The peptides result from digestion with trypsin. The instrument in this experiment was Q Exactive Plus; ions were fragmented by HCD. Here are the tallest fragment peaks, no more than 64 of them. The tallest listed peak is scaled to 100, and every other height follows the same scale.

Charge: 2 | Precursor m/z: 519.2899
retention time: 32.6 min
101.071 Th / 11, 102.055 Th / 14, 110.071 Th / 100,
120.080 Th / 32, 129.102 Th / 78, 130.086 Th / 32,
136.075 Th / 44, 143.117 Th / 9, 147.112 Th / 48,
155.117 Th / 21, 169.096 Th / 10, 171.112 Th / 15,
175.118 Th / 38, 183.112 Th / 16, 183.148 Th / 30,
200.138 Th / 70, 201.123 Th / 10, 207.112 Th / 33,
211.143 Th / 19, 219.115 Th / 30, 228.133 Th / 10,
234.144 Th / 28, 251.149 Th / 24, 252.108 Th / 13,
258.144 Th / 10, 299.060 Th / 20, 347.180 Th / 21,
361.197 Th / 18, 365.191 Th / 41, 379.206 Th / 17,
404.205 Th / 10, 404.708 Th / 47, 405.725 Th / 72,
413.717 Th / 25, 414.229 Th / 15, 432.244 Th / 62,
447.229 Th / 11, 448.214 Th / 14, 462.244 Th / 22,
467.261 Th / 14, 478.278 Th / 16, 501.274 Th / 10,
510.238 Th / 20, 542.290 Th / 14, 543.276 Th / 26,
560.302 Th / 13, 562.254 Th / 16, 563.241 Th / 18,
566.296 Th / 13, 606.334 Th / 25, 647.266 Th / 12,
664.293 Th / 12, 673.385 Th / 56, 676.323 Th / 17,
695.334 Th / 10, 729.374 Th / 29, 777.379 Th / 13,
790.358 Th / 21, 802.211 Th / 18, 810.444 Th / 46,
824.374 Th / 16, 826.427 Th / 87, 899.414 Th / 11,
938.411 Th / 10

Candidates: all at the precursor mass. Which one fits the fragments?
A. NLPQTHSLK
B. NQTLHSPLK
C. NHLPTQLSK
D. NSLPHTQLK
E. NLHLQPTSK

Candidate E.

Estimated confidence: almost certain
Matched peaks: y1 at 147.112, y2 at 234.144, y4 at 432.244, y5 at 560.302, y6 at 673.385, y7 at 810.444, y7^2 at 405.725, b2 at 228.133, b3 at 365.191, b4 at 478.278, b5 at 606.334, y1-H2O at 129.102, y1-NH3 at 130.086, y4-H2O at 414.229, y5-H2O at 542.290, y5-NH3 at 543.276, b3-H2O at 347.180, a2 at 200.138, int. LH at 251.149, int. HLQ at 379.206, Imm-Q at 101.071, Imm-H at 110.071